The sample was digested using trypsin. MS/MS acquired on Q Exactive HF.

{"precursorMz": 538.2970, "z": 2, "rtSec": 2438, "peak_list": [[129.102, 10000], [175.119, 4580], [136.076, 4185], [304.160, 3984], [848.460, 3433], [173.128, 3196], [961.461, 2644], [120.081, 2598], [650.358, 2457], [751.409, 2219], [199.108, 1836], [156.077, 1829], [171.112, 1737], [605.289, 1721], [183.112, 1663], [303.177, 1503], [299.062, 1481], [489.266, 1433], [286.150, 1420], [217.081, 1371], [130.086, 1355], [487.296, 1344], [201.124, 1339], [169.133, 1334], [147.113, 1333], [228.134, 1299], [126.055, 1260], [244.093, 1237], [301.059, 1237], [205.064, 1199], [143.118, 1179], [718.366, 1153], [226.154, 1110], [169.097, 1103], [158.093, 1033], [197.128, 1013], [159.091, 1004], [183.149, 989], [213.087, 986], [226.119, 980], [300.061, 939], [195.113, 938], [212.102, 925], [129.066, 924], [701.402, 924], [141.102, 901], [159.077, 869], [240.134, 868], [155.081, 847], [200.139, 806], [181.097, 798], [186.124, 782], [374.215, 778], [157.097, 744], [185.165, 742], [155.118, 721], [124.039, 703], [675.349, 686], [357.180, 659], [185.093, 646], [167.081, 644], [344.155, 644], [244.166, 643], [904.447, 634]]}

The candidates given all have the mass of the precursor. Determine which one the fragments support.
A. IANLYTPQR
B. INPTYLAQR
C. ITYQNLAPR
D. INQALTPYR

B = INPTYLAQR. Number of matched b and y ions: 2 for A, 8 for B, 1 for C and 3 for D.

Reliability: probable
Close rivals: VTPQYLAQR - unlikely
Marked peaks (top candidate): 136.076 imm(Y), 158.093 y1-NH3, 175.119 y1, 200.139 a2, 228.134 b2, 286.150 y2-NH3, 303.177 y2, 374.215 y3, 487.296 y4, 650.358 y5, 751.409 y6, 848.460 y7